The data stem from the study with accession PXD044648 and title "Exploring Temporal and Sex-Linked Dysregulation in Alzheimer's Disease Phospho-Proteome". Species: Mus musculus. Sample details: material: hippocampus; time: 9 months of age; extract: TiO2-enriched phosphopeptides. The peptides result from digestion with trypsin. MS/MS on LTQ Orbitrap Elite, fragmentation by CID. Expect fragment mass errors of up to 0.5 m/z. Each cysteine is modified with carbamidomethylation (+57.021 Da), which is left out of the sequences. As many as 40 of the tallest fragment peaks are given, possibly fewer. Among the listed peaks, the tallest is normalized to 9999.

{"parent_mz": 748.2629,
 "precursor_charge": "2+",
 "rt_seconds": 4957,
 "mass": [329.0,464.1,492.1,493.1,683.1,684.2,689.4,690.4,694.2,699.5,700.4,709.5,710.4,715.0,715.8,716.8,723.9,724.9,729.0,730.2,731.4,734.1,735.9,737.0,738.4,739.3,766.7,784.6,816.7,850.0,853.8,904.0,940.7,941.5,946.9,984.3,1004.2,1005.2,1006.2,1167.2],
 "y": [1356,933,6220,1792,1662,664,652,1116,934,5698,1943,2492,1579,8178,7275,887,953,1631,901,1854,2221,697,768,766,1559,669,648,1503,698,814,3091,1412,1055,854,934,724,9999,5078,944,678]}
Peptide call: AEQYPGS(ph)PDS(ph)WV
Confidence in the match: 0.90
Modified residues: phosphorylation on S7 and phosphorylation on S10 | Calculated monoisotopic mass: 1494.5106 Da | Precursor mass error: +0.5 ppm | Bonds covered: 4 of 11 | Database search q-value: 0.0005 | Protein's organism: Mus musculus | Order not fixed by the main ion series: A1-Q3, P5-G6, P8-V12
Fragment assignments:
1004.2	y8
492.1	b4
699.5	precursor-H3PO4^2+
1005.2	y8 isotope
493.1	b4 isotope
683.1	y5
329.0	b3
464.1	a4
850.0	y6
1167.2	y9
684.2	y5 isotope